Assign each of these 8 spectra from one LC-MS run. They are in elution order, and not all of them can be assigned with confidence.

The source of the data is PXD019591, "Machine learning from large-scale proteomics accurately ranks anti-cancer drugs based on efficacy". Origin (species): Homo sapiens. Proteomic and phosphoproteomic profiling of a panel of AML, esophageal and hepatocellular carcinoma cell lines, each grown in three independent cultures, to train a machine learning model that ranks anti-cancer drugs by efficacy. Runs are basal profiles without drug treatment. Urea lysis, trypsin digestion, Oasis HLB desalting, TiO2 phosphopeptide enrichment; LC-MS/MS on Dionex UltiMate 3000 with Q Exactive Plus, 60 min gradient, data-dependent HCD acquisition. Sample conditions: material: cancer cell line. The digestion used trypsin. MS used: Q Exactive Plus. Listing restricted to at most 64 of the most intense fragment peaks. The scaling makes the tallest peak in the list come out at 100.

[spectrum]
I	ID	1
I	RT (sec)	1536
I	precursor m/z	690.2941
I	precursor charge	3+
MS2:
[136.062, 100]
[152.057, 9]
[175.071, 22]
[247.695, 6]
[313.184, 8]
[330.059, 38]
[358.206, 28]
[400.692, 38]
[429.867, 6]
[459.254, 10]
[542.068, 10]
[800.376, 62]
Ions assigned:
y3 358.206
y4 459.254
y7 800.376
y7^2 400.692
int. SS 175.071
Proposed peptide: DS(ph)PSKSSAEAQTPEDTPNK
Probability correct: 30%
Could also be: DSPS(ph)KSSAEAQTPEDTPNK (confidence 10%); DSPSKSS(ph)AEAQTPEDTPNK (confidence 10%); DSPSKS(ph)SAEAQTPEDTPNK (confidence 5%); another sequence or form (confidence 45%)
The peaks do not settle the modification site.

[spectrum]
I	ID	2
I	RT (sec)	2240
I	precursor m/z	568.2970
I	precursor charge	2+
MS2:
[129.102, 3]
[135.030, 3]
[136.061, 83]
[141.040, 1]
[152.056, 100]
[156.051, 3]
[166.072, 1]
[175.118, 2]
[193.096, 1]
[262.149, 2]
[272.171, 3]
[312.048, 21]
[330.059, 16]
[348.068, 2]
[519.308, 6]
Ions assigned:
y1 175.118
y2 272.171
precursor-H3PO4^2 519.308
Proposed peptide: KGSLLPTS(ph)PR
Probability correct: 30%
Could also be: KGS(ph)LLPTSPR (confidence 20%); KGSLLPT(ph)SPR (confidence 10%); another sequence or form (confidence 40%)
The peaks do not settle the modification site.

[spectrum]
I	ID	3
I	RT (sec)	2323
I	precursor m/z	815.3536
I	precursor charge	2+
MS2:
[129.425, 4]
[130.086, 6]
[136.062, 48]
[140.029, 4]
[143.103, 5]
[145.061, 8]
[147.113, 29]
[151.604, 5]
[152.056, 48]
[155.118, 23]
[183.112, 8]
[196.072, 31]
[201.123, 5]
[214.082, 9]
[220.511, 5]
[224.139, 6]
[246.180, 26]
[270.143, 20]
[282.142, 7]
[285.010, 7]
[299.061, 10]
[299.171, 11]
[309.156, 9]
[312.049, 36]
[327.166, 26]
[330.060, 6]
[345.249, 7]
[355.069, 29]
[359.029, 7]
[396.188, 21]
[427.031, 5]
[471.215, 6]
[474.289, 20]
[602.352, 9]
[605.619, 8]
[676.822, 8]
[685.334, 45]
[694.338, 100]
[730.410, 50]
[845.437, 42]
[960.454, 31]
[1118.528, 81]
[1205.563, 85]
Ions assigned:
y1 147.113
y2 246.180
y3 345.249
y4 474.289
y5 602.352
y7 730.410
y8 845.437
y9 960.454
y11 1118.528
y12 1205.563
b2 145.061
y1-NH3 130.086
y14-H3PO4^2 694.338
b3-H3PO4 214.082
b4-H3PO4 327.166
b6-H3PO4 471.215
int. LS-H2O 183.112
int. LS 201.123
Proposed peptide: GSS(ph)LSGTDDGAQEVVK
Probability correct: 95%
Could also be: none found
Theoretical neutral mass: 1628.6931 Da
Species: Homo sapiens

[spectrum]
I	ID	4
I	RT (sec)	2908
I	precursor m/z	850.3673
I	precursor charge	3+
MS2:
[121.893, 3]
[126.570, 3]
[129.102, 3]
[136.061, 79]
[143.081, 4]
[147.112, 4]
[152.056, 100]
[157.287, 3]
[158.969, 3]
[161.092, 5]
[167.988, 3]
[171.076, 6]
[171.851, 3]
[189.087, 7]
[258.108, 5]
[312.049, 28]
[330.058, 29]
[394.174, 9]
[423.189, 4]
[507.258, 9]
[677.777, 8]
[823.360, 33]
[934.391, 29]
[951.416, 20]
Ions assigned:
y1 147.112
y3 394.174
y4 507.258
y7 823.360
y8 951.416
b2 189.087
b12^2 677.777
y1-H2O 129.102
y8-NH3 934.391
b2-H2O 171.076
b3-H2O 258.108
a2 161.092
Proposed peptide: STSTQKDS(ph)PLNDMIQSNDLC(cam)SK
Probability correct: 65%
Could also be: STS(ph)TQKDSPLNDMIQSNDLC(cam)SK (confidence 10%); another sequence or form (confidence 25%)
The peaks do not settle the modification site.

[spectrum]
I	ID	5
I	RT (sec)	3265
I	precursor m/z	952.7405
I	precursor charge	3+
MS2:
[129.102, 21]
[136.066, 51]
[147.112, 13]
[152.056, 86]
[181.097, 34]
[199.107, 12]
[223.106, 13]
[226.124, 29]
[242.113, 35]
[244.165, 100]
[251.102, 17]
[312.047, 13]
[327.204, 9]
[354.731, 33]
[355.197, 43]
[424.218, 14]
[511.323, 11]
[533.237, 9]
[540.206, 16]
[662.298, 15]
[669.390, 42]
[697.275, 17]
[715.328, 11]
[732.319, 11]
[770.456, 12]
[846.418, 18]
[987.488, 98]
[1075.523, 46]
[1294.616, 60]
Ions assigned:
y1 147.112
y2 244.165
y6 669.390
y9 987.488
y12 1294.616
b5 540.206
y1-H2O 129.102
b3-H3PO4 242.113
b4-H3PO4 355.197
int. TP-H2O 181.097
int. TP 199.107
int. SY-CO 223.106
int. SY 251.102
Proposed peptide: TAS(ph)ISSS(ph)PSEGTPTVGSYGC(cam)TPQSLPK
Probability correct: 15%
Could also be: TASISSS(ph)PSEGT(ph)PTVGSYGC(cam)TPQSLPK (confidence 15%); TAS(ph)ISSSPSEGT(ph)PTVGSYGC(cam)TPQSLPK (confidence 10%); T(ph)ASISSS(ph)PSEGTPTVGSYGC(cam)TPQSLPK (confidence 5%); another sequence or form (confidence 55%)
The peaks do not settle the modification site.

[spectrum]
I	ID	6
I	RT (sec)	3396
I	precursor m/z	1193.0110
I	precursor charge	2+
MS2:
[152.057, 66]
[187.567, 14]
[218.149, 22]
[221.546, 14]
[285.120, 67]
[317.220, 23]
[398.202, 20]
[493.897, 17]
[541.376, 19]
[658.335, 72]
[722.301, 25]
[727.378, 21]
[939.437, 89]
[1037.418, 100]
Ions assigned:
y2 218.149
y3 317.220
y6 658.335
y9 1037.418
y9-H3PO4 939.437
b3-H2O 285.120
b4-H2O 398.202
Proposed peptide: NSTLSDSGMIDNLPDS(ph)PDEVAK
Probability correct: 60%
Could also be: another sequence or form (confidence 40%)

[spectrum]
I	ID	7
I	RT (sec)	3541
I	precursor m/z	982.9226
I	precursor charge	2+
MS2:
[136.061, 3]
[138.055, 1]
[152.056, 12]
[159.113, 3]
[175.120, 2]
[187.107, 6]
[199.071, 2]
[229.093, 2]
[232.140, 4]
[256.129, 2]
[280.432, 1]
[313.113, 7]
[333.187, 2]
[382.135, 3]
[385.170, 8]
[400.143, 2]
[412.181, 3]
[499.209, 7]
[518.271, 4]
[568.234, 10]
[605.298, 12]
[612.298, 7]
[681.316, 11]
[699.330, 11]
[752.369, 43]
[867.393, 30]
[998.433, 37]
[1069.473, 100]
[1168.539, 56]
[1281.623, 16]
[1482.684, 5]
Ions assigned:
y1 175.120
y2 232.140
y3 333.187
y5 518.271
y6 605.298
y7 752.369
y8 867.393
y9 998.433
y10 1069.473
y11 1168.539
y12 1281.623
y14 1482.684
b2 187.107
b3-H3PO4 256.129
b4-H3PO4 385.170
b5-H3PO4 499.209
b7-H3PO4 699.330
a2 159.113
Proposed peptide: SVS(ph)ENSLVAMDFSGQTGR
Probability correct: 90%
Could also be: none found
Theoretical neutral mass: 1963.8347 Da
Species: Homo sapiens

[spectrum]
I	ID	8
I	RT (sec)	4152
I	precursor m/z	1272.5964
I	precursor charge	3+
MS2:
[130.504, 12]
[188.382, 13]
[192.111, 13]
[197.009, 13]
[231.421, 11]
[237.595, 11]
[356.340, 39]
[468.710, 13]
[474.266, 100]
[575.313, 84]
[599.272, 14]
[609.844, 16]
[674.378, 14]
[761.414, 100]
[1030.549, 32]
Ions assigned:
y4 474.266
y5 575.313
y6 674.378
y7 761.414
y10 1030.549
y11^2 599.272
Proposed peptide: DISAQEGASPASLMAMGTTSPQLSLSSS(ph)PTASVTPTTR
Probability correct: 40%
Could also be: DISAQEGASPASLMAMGTTSPQLSLS(ph)SSPTASVTPTTR (confidence 5%); DISAQEGASPASLMAMGTTSPQLSLSS(ph)SPTASVTPTTR (confidence 5%); another sequence or form (confidence 50%)
The peaks do not settle the modification site.